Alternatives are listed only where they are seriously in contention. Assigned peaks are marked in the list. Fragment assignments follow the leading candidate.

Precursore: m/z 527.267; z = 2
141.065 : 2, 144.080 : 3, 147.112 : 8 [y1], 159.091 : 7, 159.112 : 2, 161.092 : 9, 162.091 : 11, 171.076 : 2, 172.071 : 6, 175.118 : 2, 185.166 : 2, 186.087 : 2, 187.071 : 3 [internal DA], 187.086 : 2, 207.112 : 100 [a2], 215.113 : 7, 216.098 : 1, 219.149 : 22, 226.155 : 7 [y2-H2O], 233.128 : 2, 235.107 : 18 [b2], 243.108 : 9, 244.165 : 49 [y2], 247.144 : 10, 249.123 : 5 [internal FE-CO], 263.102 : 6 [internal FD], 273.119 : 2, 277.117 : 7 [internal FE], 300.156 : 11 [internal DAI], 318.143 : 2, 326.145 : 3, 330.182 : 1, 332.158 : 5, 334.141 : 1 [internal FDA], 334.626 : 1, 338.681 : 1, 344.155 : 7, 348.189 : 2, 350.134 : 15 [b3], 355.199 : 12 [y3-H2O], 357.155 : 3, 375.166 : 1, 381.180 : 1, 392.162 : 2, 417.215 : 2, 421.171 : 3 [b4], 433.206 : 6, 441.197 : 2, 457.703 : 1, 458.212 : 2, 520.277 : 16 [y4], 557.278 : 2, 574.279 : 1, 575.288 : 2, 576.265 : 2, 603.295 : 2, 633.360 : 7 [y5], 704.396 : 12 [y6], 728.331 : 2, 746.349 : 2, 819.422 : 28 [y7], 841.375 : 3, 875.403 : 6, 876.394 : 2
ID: SFDAIFEPK
Confidence in the match: firm, 99%
Modified residues: none
Calculated monoisotopic mass: 1052.5179 Da
Share of listed intensity explained: 64%
Bond coverage: 6 of 8

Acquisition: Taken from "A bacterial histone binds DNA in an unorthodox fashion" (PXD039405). The sample: organism: Bdellovibrio bacteriovorus; material: cells; extract: whole cell extract; method: Q Exactive, HCD, 120 min gradient. Protease for the digest: trypsin. The technique used to fragment the peptides was HCD.